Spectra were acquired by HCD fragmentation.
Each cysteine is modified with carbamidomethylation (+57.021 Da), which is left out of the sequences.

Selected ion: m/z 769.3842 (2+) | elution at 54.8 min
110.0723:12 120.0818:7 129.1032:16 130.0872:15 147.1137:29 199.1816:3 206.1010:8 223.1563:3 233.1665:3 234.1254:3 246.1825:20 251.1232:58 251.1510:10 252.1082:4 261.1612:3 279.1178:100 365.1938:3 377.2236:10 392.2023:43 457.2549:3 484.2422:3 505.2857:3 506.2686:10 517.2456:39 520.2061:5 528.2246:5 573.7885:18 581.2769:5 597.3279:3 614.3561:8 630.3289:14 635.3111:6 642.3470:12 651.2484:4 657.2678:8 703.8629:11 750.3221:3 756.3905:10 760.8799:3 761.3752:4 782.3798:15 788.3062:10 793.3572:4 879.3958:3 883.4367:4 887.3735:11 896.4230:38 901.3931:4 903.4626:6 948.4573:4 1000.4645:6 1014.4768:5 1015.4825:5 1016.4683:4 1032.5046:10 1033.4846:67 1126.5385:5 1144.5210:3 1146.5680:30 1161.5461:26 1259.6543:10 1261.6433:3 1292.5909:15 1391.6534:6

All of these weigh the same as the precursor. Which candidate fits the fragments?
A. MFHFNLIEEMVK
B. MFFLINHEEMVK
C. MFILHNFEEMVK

C (MFILHNFEEMVK).

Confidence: confident, 99%
Fragment ions: y1 147.1137, y2 246.1825, y3 377.2236, y4 506.2686, y5 635.3111, y6 782.3798, y7 896.4230, y8 1033.4846, y8²⁺ 517.2456, y9 1146.5680, y9²⁺ 573.7885, y10 1259.6543, y10²⁺ 630.3289, y11²⁺ 703.8629, b2 279.1178, b3 392.2023, b4 505.2857, b5 642.3470, b6 756.3905, b7 903.4626, b8 1032.5046, b9 1161.5461, b9²⁺ 581.2769, b10 1292.5909, b11 1391.6534, y1-H2O 129.1032, y1-NH3 130.0872, y7-NH3 879.3958, b8-NH3 1015.4825, b9-NH3 1144.5210, a2 251.1232, a5 614.3561, internal LH-CO 223.1563, internal FI-CO 233.1665, internal LH 251.1510, internal HN 252.1082, internal FI 261.1612, internal LHN 365.1938, internal NFEE 520.2061, internal HNFE 528.2246, immonium H 110.0723, immonium F 120.0818